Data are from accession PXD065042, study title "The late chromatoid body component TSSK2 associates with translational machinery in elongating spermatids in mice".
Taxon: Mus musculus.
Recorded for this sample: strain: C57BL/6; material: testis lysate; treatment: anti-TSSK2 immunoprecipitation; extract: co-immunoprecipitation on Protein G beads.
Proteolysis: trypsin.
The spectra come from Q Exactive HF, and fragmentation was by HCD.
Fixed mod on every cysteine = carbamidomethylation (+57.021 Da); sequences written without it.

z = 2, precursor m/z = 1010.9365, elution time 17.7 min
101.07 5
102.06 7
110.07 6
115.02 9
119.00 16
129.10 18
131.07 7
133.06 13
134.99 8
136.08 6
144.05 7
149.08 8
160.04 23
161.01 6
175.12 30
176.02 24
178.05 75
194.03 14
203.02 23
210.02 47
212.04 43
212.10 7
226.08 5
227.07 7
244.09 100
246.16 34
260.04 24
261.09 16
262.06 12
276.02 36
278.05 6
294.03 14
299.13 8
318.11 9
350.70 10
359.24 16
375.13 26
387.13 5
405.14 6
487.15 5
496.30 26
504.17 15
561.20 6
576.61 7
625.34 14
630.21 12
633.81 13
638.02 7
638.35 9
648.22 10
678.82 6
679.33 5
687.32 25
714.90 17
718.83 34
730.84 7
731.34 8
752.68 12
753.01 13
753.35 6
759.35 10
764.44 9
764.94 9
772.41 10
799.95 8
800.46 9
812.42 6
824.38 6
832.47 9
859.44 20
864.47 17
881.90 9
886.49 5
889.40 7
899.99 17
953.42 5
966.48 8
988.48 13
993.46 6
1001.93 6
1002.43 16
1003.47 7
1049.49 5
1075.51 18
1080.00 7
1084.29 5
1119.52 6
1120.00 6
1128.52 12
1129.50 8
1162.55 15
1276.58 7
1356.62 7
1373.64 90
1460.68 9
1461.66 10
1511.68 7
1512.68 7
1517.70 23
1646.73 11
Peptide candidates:
  DQMEGSPNSSESFEHIAR, 0.99
Mods: none
Theoretical neutral mass: 2019.8592 Da
Error: -0.4 ppm
Intensity explained: 47%
Bonds covered: 17 of 17
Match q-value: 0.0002
Species: Mus musculus
Observed mass: 2019.858 Da
Residues the ladder does not order: none
Fragment ions:
m/z 175.12: y1
m/z 246.16: y2
m/z 359.24: y3
m/z 496.30: y4
m/z 625.34: y5
m/z 772.41: y6
m/z 859.44: y7
m/z 988.48: y8
m/z 1075.51: y9
m/z 1162.55: y10
m/z 1276.58: y11
m/z 1373.64: y12
m/z 687.32: y12(2+)
m/z 1460.68: y13
m/z 730.84: y13(2+)
m/z 1517.70: y14
m/z 759.35: y14(2+)
m/z 1646.73: y15
m/z 889.40: y16(2+)
m/z 953.42: y17(2+)
m/z 244.09: b2
m/z 375.13: b3
m/z 504.17: b4
m/z 561.20: b5
m/z 648.22: b6
m/z 1356.62: y12-NH3
m/z 678.82: y12-NH3(2+)
m/z 226.08: b2-H2O
m/z 227.07: b2-NH3
m/z 487.15: b4-NH3
m/z 630.21: b6-H2O
m/z 1001.93: p-H2O(2+)
m/z 1002.43: p-NH3(2+)
m/z 212.10: internal PN
m/z 261.09: internal ME
m/z 299.13: internal SPN
m/z 318.11: internal MEG
m/z 405.14: internal MEGS
m/z 101.07: Imm-Q
m/z 102.06: Imm-E
m/z 110.07: Imm-H
m/z 731.34: y13(2+) isotope